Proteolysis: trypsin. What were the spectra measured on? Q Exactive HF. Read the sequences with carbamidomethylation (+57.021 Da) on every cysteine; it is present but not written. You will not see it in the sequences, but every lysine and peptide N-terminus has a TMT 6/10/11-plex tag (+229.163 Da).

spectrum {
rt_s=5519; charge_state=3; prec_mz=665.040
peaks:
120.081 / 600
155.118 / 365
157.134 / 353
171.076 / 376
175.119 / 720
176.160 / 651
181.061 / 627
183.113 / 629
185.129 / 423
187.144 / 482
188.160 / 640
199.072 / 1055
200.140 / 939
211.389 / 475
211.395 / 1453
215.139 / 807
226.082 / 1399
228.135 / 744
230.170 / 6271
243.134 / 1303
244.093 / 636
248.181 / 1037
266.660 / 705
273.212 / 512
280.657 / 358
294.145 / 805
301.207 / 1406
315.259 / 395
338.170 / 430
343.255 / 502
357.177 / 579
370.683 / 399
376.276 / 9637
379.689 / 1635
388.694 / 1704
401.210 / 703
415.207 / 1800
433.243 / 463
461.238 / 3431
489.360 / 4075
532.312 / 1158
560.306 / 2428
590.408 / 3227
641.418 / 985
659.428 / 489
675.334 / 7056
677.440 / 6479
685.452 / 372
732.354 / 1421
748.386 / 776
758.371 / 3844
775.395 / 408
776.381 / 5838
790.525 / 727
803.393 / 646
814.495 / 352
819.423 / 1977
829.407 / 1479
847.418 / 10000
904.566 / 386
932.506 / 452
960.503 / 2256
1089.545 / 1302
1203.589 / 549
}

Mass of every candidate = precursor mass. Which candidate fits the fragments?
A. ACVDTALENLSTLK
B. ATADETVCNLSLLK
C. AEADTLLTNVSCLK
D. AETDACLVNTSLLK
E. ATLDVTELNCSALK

A fits best. For the b and y ions, the match counts are 15 for A, 3 for B, 3 for C, 7 for D and 3 for E.

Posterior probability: 99%
Peaks accounted for:
internal-AL-CO 157.134
internal-AL 185.129
internal-TL-CO 187.144
internal-NL-CO 200.140
internal-TL 215.139
internal-EN-H2O 226.082
internal-NL 228.135
whole tag 230.170
internal-LE 243.134
internal-EN 244.093
a1 273.212
b1 301.207
internal-LEN 357.177
y1 376.276
a2 433.243
b2 461.238
y2 489.360
a3 532.312
b3 560.306
y3 590.408
y4-H2O 659.428
b4 675.334
y4 677.440
a5 748.386
b5-H2O 758.371
b5 776.381
y5 790.525
a6 819.423
b6-H2O 829.407
b6 847.418
y6 904.566
a7 932.506
b7 960.503
b8 1089.545
b9 1203.589